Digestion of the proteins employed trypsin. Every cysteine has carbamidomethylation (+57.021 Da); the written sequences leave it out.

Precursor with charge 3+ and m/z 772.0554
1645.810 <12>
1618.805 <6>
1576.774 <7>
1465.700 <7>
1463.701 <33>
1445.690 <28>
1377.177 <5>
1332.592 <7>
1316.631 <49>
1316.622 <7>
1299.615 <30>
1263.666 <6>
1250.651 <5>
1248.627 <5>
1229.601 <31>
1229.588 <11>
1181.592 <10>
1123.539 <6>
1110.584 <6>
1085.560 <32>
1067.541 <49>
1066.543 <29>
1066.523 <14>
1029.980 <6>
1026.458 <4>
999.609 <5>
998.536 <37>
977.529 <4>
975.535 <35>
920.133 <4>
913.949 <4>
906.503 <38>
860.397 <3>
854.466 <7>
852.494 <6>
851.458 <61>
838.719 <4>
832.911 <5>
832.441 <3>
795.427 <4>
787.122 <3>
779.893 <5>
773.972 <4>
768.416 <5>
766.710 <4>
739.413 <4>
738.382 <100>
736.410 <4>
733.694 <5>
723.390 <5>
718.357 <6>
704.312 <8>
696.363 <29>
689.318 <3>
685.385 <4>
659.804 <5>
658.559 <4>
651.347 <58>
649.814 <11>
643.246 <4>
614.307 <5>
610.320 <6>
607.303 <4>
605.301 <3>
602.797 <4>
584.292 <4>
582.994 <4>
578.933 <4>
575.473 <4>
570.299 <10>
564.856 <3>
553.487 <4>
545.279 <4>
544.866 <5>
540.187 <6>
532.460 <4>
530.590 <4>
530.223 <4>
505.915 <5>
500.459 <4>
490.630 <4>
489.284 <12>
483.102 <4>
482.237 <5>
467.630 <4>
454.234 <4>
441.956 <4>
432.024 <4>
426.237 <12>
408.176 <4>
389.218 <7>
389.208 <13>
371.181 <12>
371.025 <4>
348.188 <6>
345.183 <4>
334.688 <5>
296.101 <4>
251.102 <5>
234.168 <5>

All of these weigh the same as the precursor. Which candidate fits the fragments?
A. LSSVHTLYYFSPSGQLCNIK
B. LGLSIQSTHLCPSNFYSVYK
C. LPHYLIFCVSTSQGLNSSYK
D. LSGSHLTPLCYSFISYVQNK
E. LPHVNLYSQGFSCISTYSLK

Option: D; peptide: LSGSHLTPLCYSFISYVQNK. For the b and y ions, the match counts are 3 for A, 1 for B, 0 for C, 19 for D and 0 for E.

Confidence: 99%
Interpreted peaks: int YS at 251.102, b4+ at 345.183, y3+ at 389.218, y7++ at 426.237, b5+ at 482.237, b12-H2O++ at 649.814, y5+ at 651.347, b7+ at 696.363, y6+ at 738.382, b14-H2O++ at 779.893, y7+ at 851.458, b9+ at 906.503, b16++ at 913.949, y8+ at 998.536, b10+ at 1066.543, y9-H2O+ at 1067.541, y9+ at 1085.560, b11+ at 1229.601, y10+ at 1248.627, b12+ at 1316.631, b13-H2O+ at 1445.690, b13+ at 1463.701, b14+ at 1576.774, y13+ at 1618.805, b15-H2O+ at 1645.810